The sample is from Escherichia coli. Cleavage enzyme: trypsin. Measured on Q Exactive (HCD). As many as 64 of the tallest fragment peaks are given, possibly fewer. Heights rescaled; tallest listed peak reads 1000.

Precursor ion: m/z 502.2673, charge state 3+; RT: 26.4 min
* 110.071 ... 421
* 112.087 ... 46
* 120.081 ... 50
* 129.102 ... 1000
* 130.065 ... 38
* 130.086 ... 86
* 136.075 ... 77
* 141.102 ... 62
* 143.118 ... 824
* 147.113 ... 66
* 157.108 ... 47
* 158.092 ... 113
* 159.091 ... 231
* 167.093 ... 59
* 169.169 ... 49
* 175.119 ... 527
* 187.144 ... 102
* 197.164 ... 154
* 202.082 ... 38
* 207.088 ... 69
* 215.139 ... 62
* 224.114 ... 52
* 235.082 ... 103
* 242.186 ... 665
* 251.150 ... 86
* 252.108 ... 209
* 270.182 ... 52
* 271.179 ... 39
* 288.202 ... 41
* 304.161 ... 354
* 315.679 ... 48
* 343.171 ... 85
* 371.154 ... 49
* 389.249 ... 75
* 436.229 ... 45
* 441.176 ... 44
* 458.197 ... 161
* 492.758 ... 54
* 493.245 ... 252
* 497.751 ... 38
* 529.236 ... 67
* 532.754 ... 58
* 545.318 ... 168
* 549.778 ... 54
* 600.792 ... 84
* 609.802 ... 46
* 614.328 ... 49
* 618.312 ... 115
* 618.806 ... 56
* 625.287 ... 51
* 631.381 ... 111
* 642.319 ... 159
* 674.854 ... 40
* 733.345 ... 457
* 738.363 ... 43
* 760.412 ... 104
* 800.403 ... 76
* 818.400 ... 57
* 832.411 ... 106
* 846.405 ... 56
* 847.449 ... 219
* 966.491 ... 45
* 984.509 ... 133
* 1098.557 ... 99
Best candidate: [+57.0215]-VLHNHSEELTLR
Confidence in the match: 0.80
Observed mass: 1503.780 Da
Interpreted peaks: 110.071 = H immonium; 112.087 = R-NH3 immonium; 129.102 = a(1); 157.108 = y(1)-H2O; 158.092 = y(1)-NH3; 175.119 = y(1); 187.144 = LT-CO internal; 215.139 = LT internal; 224.114 = HN-CO internal; 242.186 = a(2); 251.150 = LH internal; 252.108 = HN internal; 270.182 = b(2); 271.179 = y(2)-NH3; 288.202 = y(2); 389.249 = y(3); 492.758 = y(8)²⁺; 549.778 = y(9)²⁺; 600.792 = b(10)-NH3²⁺; 609.802 = y(10)-NH3²⁺; 618.312 = y(10)²⁺; 631.381 = y(5); 674.854 = y(11)²⁺; 760.412 = y(6); 847.449 = y(7); 966.491 = y(8)-H2O; 984.509 = y(8); 1098.557 = y(9)